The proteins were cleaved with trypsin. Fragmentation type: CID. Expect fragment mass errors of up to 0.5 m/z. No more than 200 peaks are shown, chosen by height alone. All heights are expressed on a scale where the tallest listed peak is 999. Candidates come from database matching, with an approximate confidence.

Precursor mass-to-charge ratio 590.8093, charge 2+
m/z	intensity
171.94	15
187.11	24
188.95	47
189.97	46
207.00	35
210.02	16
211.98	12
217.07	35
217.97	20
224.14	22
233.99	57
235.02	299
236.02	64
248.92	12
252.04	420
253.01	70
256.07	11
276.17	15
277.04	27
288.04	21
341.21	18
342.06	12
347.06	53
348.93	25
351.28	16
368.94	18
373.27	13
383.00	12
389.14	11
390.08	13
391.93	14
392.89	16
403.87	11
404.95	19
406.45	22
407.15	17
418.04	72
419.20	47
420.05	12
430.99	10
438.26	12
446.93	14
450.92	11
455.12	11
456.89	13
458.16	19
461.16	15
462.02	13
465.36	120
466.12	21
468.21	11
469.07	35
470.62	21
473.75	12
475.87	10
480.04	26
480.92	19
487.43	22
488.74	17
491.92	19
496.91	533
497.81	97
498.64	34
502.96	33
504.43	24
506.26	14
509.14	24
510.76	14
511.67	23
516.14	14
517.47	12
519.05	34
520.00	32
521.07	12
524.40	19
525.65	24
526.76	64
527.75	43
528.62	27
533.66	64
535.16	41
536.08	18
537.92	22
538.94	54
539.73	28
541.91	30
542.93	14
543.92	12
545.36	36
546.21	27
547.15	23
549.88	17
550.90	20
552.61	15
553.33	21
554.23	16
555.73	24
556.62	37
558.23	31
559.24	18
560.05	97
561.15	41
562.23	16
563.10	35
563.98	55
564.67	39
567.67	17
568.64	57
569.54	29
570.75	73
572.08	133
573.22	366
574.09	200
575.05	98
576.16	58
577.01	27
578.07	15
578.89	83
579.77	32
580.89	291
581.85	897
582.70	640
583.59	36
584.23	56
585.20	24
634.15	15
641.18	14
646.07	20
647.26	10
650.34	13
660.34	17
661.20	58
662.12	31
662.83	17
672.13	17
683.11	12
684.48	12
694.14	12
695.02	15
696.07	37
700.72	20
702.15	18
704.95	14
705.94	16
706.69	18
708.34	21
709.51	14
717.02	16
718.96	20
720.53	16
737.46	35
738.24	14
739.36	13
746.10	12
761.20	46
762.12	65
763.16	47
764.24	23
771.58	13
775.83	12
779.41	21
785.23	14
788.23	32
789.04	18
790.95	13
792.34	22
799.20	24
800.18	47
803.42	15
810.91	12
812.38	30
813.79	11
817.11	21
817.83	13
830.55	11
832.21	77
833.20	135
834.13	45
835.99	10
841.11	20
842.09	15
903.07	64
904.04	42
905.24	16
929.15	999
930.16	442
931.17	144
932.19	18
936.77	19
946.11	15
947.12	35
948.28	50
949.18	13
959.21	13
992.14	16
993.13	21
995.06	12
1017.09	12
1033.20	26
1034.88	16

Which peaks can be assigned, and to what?
y3 at 347.06 | y4 at 418.04 | y7 at 832.21 | y8 at 929.15 | y8++ at 465.36 | b2 at 252.04 | b3 at 348.93 | b4 at 535.16 | b2-NH3 at 235.02 | precursor-H2O++ at 581.85 | b4 isotope at 536.08 | y8 isotope at 930.16

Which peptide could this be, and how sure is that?
NHPWVEAISK (confidence 0.99)

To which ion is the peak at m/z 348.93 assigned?
Peak m/z 348.93 -> b3: the first 3 residues (NHP), charge 1+.